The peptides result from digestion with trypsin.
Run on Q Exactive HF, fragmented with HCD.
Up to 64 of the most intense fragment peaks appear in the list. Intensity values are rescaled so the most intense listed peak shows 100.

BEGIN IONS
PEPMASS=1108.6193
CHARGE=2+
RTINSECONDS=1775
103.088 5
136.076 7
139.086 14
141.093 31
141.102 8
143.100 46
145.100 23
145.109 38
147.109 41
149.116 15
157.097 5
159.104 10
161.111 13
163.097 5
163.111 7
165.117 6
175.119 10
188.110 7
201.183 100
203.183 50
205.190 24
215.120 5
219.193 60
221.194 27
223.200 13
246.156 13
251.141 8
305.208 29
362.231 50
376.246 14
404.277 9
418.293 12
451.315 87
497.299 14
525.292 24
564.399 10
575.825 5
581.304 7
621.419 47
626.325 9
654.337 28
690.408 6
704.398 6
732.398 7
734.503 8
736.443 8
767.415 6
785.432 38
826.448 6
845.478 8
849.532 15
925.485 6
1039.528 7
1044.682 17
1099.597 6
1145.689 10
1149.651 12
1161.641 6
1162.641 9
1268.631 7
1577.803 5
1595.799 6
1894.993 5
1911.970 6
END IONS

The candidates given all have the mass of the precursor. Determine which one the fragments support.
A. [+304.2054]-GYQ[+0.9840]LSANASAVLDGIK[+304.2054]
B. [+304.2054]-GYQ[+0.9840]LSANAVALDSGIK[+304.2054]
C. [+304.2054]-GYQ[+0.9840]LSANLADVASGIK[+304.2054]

A

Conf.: secure
What each peak is:
- 136.076: immonium Y
- 305.208: intact tag
- 362.231: b1
- 451.315: y1
- 497.299: a2
- 525.292: b2
- 564.399: y2
- 621.419: y3
- 654.337: b3
- 736.443: y4
- 767.415: b4
- 849.532: y5
- 925.485: b6
- 1039.528: b7
- 1268.631: b10
- 1577.803: b13-H2O
- 1595.799: b13